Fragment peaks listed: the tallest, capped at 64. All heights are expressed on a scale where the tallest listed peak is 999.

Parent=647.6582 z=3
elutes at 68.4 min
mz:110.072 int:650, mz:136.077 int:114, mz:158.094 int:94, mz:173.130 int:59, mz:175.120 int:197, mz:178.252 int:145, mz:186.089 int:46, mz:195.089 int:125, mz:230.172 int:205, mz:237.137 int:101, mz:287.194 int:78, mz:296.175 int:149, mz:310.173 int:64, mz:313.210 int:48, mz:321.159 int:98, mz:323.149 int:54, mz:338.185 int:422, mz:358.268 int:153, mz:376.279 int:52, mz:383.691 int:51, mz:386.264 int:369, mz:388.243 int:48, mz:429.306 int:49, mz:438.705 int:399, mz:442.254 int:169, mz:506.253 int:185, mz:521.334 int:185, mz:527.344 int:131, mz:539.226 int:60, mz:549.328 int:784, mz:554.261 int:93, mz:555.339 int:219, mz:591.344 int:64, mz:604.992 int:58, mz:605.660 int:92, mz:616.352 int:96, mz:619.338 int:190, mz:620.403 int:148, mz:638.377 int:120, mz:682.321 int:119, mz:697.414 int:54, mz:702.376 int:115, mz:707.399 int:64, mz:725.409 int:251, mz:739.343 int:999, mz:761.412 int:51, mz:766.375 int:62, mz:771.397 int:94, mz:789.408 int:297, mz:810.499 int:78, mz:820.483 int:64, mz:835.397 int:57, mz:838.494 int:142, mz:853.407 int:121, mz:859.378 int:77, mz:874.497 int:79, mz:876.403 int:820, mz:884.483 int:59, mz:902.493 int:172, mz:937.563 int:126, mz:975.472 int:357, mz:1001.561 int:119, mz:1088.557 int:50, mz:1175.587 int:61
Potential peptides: {"[TMT6plex]-M[Oxidation]EIM[Oxidation]SIVHGQSEYR": "confident"}
Elemental formula: C79[13C]4H134N21[15N]O27S2
Precursor error: +9.9 ppm
Share of listed intensity explained: 63%
Cleavages seen: 11 of 13
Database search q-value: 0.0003
Protein's organism: Desulfitobacterium hafniense
Residues whose order the peaks leave open: M1-E2, S11-E12
Fragment ions:
110.07 immonium H
136.08 immonium Y
158.09 y(1)-NH3+
175.12 y(1)+
186.09 GQ internal
195.09 HG internal
230.17 cleaved tag
237.14 VH internal
321.16 y(2)-NH3+
323.15 HGQ internal
338.19 y(2)+
438.71 y(7)++
442.25 b(2)-CH4SO+
506.25 b(2)+
554.26 y(4)+
555.34 b(3)-CH4SO+
591.34 a(3)+
619.34 b(3)+
682.32 y(5)+
702.38 b(4)-CH4SO+
739.34 y(6)+
766.38 b(4)+
789.41 b(5)-CH4SO+
835.40 b(5)-H2O+
853.41 b(5)+
859.38 y(7)-NH3+
876.40 y(7)+
902.49 b(6)-CH4SO+
975.47 y(8)+
1001.56 b(7)-CH4SO+
1088.56 y(9)+
1175.59 y(10)+

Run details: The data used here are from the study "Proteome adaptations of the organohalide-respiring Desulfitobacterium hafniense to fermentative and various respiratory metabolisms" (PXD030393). This sample is of Desulfitobacterium hafniense DCB-2 origin. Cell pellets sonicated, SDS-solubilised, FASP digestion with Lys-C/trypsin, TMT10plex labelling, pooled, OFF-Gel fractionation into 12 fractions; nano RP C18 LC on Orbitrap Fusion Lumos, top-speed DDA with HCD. Recorded for this sample: strain: DCB-2; material: cells; extract: OFF-Gel peptide fraction; fraction: 05. The enzyme used for digestion was trypsin. These are HCD spectra acquired on Orbitrap Fusion Lumos.